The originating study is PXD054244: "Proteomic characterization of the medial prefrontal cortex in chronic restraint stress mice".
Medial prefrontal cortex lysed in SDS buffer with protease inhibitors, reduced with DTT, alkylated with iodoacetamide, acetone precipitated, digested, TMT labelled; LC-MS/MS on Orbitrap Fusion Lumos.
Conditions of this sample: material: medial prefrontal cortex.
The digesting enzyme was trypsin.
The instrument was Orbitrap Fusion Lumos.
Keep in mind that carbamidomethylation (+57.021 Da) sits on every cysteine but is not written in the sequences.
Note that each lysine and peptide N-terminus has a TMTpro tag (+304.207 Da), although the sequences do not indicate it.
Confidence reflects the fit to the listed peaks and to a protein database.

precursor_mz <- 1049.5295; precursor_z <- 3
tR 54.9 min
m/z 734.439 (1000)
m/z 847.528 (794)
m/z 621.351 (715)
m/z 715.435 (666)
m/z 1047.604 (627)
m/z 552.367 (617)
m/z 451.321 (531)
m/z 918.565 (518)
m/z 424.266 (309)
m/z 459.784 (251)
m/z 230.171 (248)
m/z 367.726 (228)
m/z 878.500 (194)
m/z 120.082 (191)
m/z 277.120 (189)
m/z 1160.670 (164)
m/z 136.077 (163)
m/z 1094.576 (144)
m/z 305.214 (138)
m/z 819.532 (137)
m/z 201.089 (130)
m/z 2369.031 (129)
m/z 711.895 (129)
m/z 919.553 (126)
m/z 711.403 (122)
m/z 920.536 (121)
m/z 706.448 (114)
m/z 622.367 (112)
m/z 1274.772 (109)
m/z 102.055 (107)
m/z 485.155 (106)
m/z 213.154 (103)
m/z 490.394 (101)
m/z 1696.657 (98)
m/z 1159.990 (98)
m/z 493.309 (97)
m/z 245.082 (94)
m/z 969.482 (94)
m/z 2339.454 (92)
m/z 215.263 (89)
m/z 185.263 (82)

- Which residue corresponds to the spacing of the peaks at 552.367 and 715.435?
  Between the peaks lies a gap of 163.068, matching tyrosine (Y), for which the residue mass is 163.063.

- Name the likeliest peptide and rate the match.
  TSQLLAELNFEEDEEDTYYTK
Certainty: very strong, 99%

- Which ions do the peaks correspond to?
  102.055,imm(E)
120.082,imm(F)
136.077,imm(Y)
201.089,AE internal
277.120,FE internal
305.214,cleaved tag
451.321,y_1
552.367,y_2
621.351,b_3
706.448,a_4
715.435,y_3
734.439,b_4
819.532,a_5
847.528,b_5
878.500,y_4
918.565,b_6
1047.604,b_7
1094.576,y_6
1160.670,b_8

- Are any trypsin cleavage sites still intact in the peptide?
  No, none.

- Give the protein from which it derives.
  Regulator of nonsense transcripts 1 (Upf1, Q9EPU0), residues 91 to 111.

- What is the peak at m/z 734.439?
  The ion at m/z 734.439 is b_4, corresponding to the first 4 residues (TSQL), charge 1+.